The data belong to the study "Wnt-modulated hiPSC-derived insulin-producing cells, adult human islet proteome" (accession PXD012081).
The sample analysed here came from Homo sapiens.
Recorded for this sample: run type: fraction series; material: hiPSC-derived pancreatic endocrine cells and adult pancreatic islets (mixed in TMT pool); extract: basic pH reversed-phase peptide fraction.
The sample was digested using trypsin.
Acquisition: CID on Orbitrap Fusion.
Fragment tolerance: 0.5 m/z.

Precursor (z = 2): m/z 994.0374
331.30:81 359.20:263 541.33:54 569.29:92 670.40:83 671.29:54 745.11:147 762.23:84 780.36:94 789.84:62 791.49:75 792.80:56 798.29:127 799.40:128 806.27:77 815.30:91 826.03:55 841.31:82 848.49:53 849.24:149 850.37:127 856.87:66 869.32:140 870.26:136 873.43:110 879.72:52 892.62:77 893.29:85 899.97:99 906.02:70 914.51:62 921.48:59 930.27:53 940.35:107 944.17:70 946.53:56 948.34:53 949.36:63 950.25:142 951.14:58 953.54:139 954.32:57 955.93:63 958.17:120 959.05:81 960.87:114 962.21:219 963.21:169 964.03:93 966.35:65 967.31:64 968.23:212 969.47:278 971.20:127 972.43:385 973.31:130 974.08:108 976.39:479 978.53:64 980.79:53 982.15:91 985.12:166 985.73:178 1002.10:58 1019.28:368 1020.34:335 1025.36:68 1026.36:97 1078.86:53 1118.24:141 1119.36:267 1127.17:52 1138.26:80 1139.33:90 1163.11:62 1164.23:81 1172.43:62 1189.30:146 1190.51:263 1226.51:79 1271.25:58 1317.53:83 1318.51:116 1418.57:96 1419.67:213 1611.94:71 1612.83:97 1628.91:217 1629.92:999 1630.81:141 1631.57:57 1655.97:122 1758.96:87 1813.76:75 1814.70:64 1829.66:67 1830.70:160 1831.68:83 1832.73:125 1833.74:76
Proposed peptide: (+229.16)-EPLTQAVGLSTQAEGTR (prob. 99%)
Modified residues: a TMT 6/10/11-plex tag on the N-terminus
Monoisotopic mass: 1986.0585 Da
Error: +0.9 ppm
Bonds covered: 9 of 16
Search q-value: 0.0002
Protein match: Nucleoporin NUP188 (NUP188, Q5SRE5)
Taxon: Homo sapiens
Neutral mass: 1986.060 Da
Residues whose order the peaks leave open: P2-L3, T11-R17
Marked peaks: 762.23 y7 | 849.24 y8 | 962.21 y9 | 1019.28 y10 | 1118.24 y11 | 1189.30 y12 | 1317.53 y13 | 1418.57 y14 | 359.20 b1 | 569.29 b3 | 670.40 b4 | 798.29 b5 | 869.32 b6 | 968.23 b7 | 1025.36 b8 | 745.11 y7-NH3 | 944.17 y9-H2O | 1172.43 y12-NH3 | 780.36 b5-H2O | 950.25 b7-H2O | 541.33 a3 | 841.31 a6 | 940.35 a7 | 985.12 precursor-H2O(2+) | 951.14 b7-H2O+i | 963.21 y9+i